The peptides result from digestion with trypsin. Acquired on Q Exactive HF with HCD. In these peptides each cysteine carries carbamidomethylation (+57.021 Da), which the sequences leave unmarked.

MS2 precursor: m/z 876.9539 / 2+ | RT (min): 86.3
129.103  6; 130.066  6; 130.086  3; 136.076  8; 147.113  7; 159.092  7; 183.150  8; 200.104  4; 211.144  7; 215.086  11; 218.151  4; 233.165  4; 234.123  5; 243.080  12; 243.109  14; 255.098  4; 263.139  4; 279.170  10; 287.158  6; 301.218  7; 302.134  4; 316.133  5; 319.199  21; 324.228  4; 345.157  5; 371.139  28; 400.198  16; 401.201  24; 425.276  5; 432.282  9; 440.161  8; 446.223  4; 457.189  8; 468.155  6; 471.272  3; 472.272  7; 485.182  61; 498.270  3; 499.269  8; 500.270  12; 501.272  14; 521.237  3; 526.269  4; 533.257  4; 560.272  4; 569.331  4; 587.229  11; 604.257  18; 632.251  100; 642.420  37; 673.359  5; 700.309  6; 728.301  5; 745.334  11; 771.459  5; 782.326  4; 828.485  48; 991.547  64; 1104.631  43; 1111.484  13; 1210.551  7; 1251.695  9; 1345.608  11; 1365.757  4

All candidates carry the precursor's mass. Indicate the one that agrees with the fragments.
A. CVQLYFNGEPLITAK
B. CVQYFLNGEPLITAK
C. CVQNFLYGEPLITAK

The answer is CVQNFLYGEPLITAK, option C. Totals of matched b and y ions: 9 for A, 9 for B and 11 for C.

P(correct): 99%
Interpreted peaks: 129.103 [y1-H2O] | 130.086 [y1-NH3] | 136.076 [imm Y] | 147.113 [y1] | 183.150 [PL-CO internal] | 211.144 [PL internal] | 218.151 [y2] | 243.109 [QN internal] | 319.199 [y3] | 324.228 [PLI internal] | 371.139 [b3-NH3] | 425.276 [PLIT internal] | 432.282 [y4] | 485.182 [b4-NH3] | 632.251 [b5-NH3] | 642.420 [y6] | 745.334 [b6-NH3] | 771.459 [y7] | 828.485 [y8] | 991.547 [y9] | 1104.631 [y10] | 1111.484 [b9] | 1251.695 [y11]